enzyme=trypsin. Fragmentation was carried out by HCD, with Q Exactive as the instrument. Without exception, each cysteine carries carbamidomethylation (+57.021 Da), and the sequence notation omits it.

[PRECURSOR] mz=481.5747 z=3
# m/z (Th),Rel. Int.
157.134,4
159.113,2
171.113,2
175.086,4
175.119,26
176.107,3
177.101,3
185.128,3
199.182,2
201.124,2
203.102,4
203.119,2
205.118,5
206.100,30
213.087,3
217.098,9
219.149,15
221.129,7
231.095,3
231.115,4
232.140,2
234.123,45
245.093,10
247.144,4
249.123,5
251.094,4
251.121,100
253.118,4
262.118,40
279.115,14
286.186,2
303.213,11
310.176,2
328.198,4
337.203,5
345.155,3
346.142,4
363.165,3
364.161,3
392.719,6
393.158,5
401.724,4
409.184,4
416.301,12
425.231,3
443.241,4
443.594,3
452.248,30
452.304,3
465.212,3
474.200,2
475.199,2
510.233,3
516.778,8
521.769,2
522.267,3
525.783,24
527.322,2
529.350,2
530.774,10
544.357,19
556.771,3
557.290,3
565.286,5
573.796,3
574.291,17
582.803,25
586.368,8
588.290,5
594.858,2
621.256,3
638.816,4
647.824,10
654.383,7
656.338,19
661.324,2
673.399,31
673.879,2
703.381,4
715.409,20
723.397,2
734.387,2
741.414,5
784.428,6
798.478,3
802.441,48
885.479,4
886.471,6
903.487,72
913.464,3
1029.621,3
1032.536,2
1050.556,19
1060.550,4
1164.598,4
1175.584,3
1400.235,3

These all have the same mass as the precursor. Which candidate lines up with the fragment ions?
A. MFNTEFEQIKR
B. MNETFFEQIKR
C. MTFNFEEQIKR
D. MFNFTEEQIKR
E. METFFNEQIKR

Select D (MFNFTEEQIKR). Count of matched b and y ions: 13 for A, 7 for B, 9 for C, 17 for D and 7 for E.

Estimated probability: 0.99
Peak labels: 175.119 (y1), 221.129 (int FT-CO), 234.123 (int FN-CO), 249.123 (int FT), 251.121 (a2), 262.118 (int FN), 279.115 (b2), 286.186 (y2-NH3), 303.213 (y2), 328.198 (y5-H2O(2+)), 337.203 (y5(2+)), 345.155 (int NFT-H2O), 363.165 (int NFT), 392.719 (y6-H2O(2+)), 393.158 (b3), 401.724 (y6(2+)), 409.184 (int FNF), 416.301 (y3), 443.241 (y7-H2O(2+)), 452.248 (y7(2+)), 510.233 (int FNFT), 516.778 (y8-H2O(2+)), 525.783 (y8(2+)), 544.357 (y4), 573.796 (y9-H2O(2+)), 574.291 (y9-NH3(2+)), 582.803 (y9(2+)), 647.824 (y10-NH3(2+)), 656.338 (y10(2+)), 673.399 (y5), 784.428 (y6-H2O), 802.441 (y6), 885.479 (y7-H2O), 903.487 (y7), 1050.556 (y8), 1164.598 (y9)